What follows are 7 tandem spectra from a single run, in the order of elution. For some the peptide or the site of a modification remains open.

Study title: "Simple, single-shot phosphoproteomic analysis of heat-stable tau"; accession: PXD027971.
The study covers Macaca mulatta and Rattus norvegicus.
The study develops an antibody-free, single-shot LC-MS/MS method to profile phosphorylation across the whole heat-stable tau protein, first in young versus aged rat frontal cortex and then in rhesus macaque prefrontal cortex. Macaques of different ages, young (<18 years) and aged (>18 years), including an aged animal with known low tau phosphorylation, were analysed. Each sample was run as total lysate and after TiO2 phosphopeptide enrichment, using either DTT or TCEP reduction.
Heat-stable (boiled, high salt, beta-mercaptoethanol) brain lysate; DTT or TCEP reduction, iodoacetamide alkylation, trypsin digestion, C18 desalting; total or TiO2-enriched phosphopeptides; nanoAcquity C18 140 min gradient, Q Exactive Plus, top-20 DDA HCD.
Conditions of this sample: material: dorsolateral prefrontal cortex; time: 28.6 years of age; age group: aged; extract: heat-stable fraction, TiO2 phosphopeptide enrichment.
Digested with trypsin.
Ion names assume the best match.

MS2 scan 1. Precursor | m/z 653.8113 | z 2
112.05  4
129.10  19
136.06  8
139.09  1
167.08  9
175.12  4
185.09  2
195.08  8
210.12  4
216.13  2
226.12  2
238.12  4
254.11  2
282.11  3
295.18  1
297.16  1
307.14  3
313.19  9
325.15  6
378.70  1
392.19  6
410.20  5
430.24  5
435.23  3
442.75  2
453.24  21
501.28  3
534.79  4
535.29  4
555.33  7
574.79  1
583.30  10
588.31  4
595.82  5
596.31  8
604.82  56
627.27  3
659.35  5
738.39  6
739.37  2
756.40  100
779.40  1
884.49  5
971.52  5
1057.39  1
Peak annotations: 756.40 [y8], 604.82 [p-H3PO4++], 453.24 [b5-H3PO4], 167.08 [internal PS-H2O], 313.19 [internal PSK], 325.15 [b4-H3PO4], 738.39 [y8-H2O], 971.52 [y10], 659.35 [y7], 430.24 [y4], 884.49 [y9], 588.31 [y6], 534.79 [y11++], 238.12 [b3-H3PO4], 175.12 [y1], 501.28 [y5], 739.37 [y8-NH3], 216.13 [internal SK], 185.09 [internal PS], 442.75 [y9++], 378.70 [y8++], 295.18 [internal PSK-H2O], 779.40 [b9-H3PO4]
Matches:
#1 AS(ph)PSKPASAPASR	0.99
Measured neutral mass: 1305.608 Da

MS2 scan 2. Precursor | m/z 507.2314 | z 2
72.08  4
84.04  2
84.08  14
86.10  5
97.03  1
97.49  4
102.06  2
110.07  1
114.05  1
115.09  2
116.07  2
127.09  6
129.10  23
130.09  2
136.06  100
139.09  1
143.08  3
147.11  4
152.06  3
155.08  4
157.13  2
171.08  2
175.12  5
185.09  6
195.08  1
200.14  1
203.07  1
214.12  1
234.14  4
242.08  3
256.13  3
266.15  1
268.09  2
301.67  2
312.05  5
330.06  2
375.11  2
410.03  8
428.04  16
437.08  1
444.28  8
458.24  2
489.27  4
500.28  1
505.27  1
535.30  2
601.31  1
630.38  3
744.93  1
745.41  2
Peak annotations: 129.10 [y1-H2O], 84.08 [imm(K-NH3)], 444.28 [y4], 86.10 [imm(L/I)], 147.11 [y1], 234.14 [y2], 72.08 [imm(V)], 630.38 [y6], 130.09 [y1-NH3], 458.24 [p-H3PO4++], 745.41 [y7], 171.08 [b2-H3PO4]
Matches:
#1 S(ph)TDSVPISK	0.65
#2 ST(ph)DSVPISK	0.25
Localization is not certain.
Measured neutral mass: 1012.448 Da

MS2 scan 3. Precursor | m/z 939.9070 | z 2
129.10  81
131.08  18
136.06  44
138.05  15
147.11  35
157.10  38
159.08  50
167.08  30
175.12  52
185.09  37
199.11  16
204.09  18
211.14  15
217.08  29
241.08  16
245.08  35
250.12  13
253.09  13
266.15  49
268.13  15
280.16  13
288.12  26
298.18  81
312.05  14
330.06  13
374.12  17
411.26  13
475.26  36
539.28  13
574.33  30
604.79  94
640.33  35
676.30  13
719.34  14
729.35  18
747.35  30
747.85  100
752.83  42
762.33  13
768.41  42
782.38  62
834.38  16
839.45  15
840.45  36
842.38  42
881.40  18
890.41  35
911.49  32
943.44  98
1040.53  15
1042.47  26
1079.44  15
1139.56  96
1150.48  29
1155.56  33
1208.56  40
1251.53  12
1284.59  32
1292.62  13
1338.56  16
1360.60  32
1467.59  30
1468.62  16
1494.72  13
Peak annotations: 943.44 [y9], 1139.56 [y11], 604.79 [y12-H3PO4++], 298.18 [internal PVT], 129.10 [y1-H2O], 159.08 [b2], 752.83 [y14++], 842.38 [y8], 1208.56 [y12-H3PO4], 147.11 [y1], 640.33 [y6], 288.12 [b3], 131.08 [a2], 280.16 [internal PVT-H2O], 539.28 [y5]
Matches:
#1 SAESPTS(ph)PVTSDTGSTFK	0.98
Measured neutral mass: 1877.799 Da

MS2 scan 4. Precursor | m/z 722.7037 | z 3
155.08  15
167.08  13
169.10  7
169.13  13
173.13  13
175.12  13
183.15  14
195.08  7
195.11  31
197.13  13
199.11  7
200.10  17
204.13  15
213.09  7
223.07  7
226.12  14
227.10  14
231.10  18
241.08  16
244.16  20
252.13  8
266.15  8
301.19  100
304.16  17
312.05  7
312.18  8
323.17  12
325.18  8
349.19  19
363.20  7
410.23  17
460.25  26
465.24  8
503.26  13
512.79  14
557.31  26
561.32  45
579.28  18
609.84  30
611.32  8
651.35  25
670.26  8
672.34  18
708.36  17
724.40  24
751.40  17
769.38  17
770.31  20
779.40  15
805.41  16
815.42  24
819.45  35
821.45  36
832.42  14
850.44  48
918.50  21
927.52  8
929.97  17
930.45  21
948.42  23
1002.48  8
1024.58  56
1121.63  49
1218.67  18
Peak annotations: 301.19 [y3], 1024.58 [y11], 1121.63 [y12], 850.44 [b9-H3PO4], 561.32 [y12++], 609.84 [y13++], 651.35 [b7-H3PO4], 948.42 [b9], 349.19 [internal PPPG], 1218.67 [y13], 200.10 [b2], 779.40 [b8-H3PO4], 204.13 [y2], 512.79 [y11++], 325.18 [internal PVQ], 252.13 [internal PPG], 927.52 [y10], 266.15 [internal APP], 363.20 [internal APPP]
Matches:
#1 AQSVS(ph)PVQAPPPGGSAQLLPGK	0.75
#2 AQS(ph)VSPVQAPPPGGSAQLLPGK	0.15
Localization is not certain.
Measured neutral mass: 2165.089 Da

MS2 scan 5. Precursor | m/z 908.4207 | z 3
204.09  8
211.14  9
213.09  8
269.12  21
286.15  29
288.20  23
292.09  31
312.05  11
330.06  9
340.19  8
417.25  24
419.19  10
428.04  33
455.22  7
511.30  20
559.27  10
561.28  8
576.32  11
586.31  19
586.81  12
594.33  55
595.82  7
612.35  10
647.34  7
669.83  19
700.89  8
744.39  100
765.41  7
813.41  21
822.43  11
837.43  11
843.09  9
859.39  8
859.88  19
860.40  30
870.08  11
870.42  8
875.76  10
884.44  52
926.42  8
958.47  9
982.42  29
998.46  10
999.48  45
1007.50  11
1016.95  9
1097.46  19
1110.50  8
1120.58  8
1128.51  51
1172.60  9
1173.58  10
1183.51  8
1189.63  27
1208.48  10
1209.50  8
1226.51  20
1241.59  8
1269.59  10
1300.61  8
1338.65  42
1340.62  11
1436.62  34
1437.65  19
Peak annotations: 744.39 [y6], 594.33 [b5-H2O], 884.44 [y8-H3PO4], 1128.51 [y10-H3PO4], 999.48 [y9-H3PO4], 1338.65 [y12-H3PO4], 1436.62 [y12], 286.15 [b2], 982.42 [y8], 1189.63 [b11-H3PO4], 417.25 [y3], 288.20 [y2], 813.41 [y7-H3PO4], 269.12 [b2-NH3], 1226.51 [y10], 511.30 [b4], 1097.46 [y9], 669.83 [y12-H3PO4++], 822.43 [b15-H3PO4++], 1269.59 [b11-H2O], 612.35 [b5], 875.76 [p-H3PO4+++], 1208.48 [y10-H2O], 211.14 [internal PI], 340.19 [internal PIE], 1241.59 [y11-H3PO4], 1209.50 [b21-H2O++], 647.34 [y5]
Matches:
#1 ERPKTPPSNLS(ph)PIEDAS(ph)PTEELR	0.80
#2 ERPKTPPS(ph)NLSPIEDAS(ph)PTEELR	0.05
Localization is not certain.
Measured neutral mass: 2722.240 Da

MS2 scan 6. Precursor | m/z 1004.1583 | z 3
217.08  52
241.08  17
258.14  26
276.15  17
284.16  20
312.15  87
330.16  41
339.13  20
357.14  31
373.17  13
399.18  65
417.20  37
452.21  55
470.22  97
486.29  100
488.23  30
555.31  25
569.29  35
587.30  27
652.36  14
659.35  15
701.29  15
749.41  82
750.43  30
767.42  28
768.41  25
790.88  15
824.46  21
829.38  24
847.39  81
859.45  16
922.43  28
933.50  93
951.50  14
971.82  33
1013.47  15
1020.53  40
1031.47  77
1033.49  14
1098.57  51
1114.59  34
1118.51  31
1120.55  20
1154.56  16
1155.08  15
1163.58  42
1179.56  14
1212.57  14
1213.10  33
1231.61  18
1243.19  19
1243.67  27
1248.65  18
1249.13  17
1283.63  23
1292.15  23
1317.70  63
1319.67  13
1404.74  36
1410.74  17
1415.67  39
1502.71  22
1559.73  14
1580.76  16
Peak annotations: 486.29 [y4], 470.22 [b5-H2O], 933.50 [y9-H3PO4], 312.15 [b3-H2O], 749.41 [y7-H3PO4], 847.39 [y7], 1031.47 [y9], 399.18 [b4-H2O], 1317.70 [y13-H3PO4], 217.08 [b2], 1098.57 [b12-H3PO4], 1163.58 [y23-H3PO4++], 330.16 [b3], 1020.53 [y10-H3PO4], 1415.67 [y13], 417.20 [b4], 1404.74 [y14-H3PO4], 569.29 [b6-H2O], 1213.10 [y24-H3PO4++], 1118.51 [y10], 488.23 [b5], 587.30 [b6], 258.14 [y2-H2O], 555.31 [y5-H3PO4], 829.38 [y7-H2O], 1292.15 [y26-H3PO4++], 1502.71 [y14], 276.15 [y2], 1410.74 [b15-H3PO4], 1013.47 [y9-H2O], 701.29 [internal PPS(ph)PLE], 659.35 [y13-H3PO4++], 1179.56 [b24++], 652.36 [y6-H3PO4], 1212.57 [y23++]
Matches:
#1 DTISAVSGGKLS(ph)PSKSPSLSPSPPS(ph)PLEK	0.75
#2 DTISAVS(ph)GGKLSPSKSPSLSPSPPS(ph)PLEK	0.10
Localization is not certain.
Measured neutral mass: 3009.453 Da

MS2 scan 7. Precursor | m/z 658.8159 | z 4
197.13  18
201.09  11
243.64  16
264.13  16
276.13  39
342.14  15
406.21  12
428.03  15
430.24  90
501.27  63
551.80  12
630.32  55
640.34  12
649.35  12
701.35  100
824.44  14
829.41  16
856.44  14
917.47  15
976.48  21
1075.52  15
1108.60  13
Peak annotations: 701.35 [y7], 430.24 [y4], 501.27 [y5], 630.32 [y6], 276.13 [internal FQ], 976.48 [y9], 197.13 [internal PV], 829.41 [y8], 342.14 [b4-H3PO4], 406.21 [y8-H2O++], 201.09 [internal AE]
Matches:
#1 S(ph)NSAPLIHGLSDTSPVFQAEAPSAR	0.30
#2 SNSAPLIHGLSDTS(ph)PVFQAEAPSAR	0.25
#3 SNS(ph)APLIHGLSDTSPVFQAEAPSAR	0.20
#4 SNSAPLIHGLS(ph)DTSPVFQAEAPSAR	0.10
Localization is not certain.
Measured neutral mass: 2631.234 Da